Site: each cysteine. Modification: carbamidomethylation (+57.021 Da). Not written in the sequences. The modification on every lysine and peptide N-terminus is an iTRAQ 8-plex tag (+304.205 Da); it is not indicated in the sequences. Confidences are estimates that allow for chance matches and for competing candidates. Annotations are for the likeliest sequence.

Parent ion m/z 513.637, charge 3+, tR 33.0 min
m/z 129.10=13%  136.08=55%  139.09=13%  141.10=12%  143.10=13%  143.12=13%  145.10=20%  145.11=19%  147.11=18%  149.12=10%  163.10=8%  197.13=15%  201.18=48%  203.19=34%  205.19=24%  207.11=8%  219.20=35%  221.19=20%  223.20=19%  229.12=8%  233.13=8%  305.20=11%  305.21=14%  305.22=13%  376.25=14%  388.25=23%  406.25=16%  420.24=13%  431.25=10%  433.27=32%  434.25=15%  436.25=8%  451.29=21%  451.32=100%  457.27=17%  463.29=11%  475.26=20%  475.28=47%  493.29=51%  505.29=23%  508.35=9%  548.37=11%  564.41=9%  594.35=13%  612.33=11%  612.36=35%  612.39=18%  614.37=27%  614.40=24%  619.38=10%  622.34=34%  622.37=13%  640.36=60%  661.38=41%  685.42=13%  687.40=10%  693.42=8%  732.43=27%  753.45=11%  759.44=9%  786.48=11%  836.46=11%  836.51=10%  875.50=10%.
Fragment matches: 451.32 [y1]; 685.42 [y3]; 786.48 [y4]; 493.29 [b2]; 640.36 [b3]; 753.45 [b4]; 475.28 [b2-H2O]; 622.34 [b3-H2O]; 612.36 [a3]; 136.08 [immonium Y]
Putative IDs:
1. TSFITAYK (almost certain, 98%)
Elemental formula: C58[13C]14H115N15[15N]2O19 | Theoretical neutral mass: 1537.8966 Da | Explained intensity: 32% | Backbone bonds with an ion: 5 of 7 | Organism: Felis catus | Stretches of unproven order: T1-S2, A6-Y7

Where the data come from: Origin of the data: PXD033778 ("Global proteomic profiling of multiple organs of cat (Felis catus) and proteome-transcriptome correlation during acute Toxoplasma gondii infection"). The biological source of the sample is Felis catus. Experimental condition: time: 7 days post-infection. Digested with trypsin. Note that the instrument was TripleTOF 5600.